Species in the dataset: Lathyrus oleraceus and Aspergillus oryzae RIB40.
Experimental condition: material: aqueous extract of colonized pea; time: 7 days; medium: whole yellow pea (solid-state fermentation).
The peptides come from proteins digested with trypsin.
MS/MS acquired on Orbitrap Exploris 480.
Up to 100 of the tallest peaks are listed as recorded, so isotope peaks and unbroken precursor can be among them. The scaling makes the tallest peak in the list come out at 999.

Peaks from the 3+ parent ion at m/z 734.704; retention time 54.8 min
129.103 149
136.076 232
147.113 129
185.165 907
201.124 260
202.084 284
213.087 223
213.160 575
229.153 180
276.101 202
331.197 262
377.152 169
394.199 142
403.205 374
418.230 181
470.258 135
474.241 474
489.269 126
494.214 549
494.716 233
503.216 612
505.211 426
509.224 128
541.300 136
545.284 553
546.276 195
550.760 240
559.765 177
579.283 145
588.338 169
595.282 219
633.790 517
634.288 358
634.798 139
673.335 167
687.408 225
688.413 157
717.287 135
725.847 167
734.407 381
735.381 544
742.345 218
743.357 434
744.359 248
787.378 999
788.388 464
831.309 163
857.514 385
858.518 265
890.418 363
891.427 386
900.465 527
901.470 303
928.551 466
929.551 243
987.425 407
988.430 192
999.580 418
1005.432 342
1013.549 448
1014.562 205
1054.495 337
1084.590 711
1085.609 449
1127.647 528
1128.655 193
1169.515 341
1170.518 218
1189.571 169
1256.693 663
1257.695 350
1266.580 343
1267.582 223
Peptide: M[Oxidation]QQTPTTNSIALLNQAAGGNR (confident)
PTMs: oxidation on M1; Elemental formula: C89H152N30O33S; Monoisotopic mass: 2201.0859 Da
Peak assignments: 276.101 -> b2; 394.199 -> y8++; 403.205 -> y4; 474.241 -> y5; 505.211 -> b4; 545.284 -> y6; 673.335 -> y7; 787.378 -> y8; 788.388 -> y8 isotope; 900.465 -> y9; 901.470 -> y9 isotope; 987.425 -> b9-H2O; 988.430 -> b9-H2O isotope; 1005.432 -> b9; 1013.549 -> y10; 1084.590 -> y11; 1189.571 -> b11
Looks chimeric with: LVEGAAAGIVVASPSK [z=2] - 147.113 -> y1; 213.160 -> b2; 331.197 -> y3; 418.230 -> y4; 470.258 -> b5; 489.269 -> y5; 541.300 -> b6; 588.338 -> y6; 687.408 -> y7; 857.514 -> y9; 928.551 -> y10; 999.580 -> y11; 1127.647 -> y13; 1256.693 -> y14